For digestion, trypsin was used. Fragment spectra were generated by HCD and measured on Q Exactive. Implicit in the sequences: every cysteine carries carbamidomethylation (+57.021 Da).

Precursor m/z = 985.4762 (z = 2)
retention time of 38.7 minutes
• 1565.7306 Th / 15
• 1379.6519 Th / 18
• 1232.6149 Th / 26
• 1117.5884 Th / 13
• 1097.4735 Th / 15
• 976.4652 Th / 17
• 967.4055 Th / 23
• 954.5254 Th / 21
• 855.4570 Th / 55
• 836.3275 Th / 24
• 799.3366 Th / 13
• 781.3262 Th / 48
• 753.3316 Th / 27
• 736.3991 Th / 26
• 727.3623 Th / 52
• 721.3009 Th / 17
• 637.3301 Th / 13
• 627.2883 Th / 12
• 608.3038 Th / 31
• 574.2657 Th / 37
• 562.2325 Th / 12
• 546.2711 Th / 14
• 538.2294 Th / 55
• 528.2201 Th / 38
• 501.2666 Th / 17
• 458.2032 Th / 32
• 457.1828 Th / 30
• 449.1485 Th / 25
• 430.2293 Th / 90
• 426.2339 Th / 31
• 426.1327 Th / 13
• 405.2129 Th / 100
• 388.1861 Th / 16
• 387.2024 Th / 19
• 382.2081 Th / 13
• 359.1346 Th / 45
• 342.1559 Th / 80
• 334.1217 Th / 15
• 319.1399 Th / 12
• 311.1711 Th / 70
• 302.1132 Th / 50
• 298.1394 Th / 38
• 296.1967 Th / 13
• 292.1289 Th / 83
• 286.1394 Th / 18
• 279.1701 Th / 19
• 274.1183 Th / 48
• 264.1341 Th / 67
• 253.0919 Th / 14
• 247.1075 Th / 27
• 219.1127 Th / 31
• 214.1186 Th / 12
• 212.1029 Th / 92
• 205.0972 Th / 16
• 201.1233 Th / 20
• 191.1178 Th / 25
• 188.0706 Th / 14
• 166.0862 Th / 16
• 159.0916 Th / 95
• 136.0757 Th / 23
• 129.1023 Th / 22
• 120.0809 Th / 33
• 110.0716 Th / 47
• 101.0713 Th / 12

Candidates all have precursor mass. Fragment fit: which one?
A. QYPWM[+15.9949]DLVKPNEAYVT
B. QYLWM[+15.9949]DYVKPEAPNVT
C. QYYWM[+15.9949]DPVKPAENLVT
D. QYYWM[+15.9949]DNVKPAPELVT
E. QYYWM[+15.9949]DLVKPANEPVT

B (QYLWM[+15.9949]DYVKPEAPNVT).

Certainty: 0.99
Assignments: y4+ 430.2293, y5+ 501.2666, y7+ 727.3623, y8+ 855.4570, y9+ 954.5254, y10+ 1117.5884, y11+ 1232.6149, y12+ 1379.6519, y13+ 1565.7306, b2+ 292.1289, b3+ 405.2129, y2-H2O+ 201.1233, y11-NH3++ 608.3038, b2-H2O+ 274.1183, b3-H2O+ 387.2024, b3-NH3+ 388.1861, b4-NH3+ 574.2657, b5-NH3+ 721.3009, b6-NH3+ 836.3275, b8-H2O+ 1097.4735, a1+ 101.0713, a2+ 264.1341, parent-H2O++ 976.4652, int(PN) 212.1029, int(NV) 214.1186, int(PEA) 298.1394, int(PNV) 311.1711, int(WM[+15.9949]) 334.1217, int(APNV) 382.2081, int(M[+15.9949]DY) 426.1327, int(KPEA) 426.2339, int(WM[+15.9949]D) 449.1485, int(LWM[+15.9949]D) 562.2325, immonium Y 136.0757, immonium W 159.0916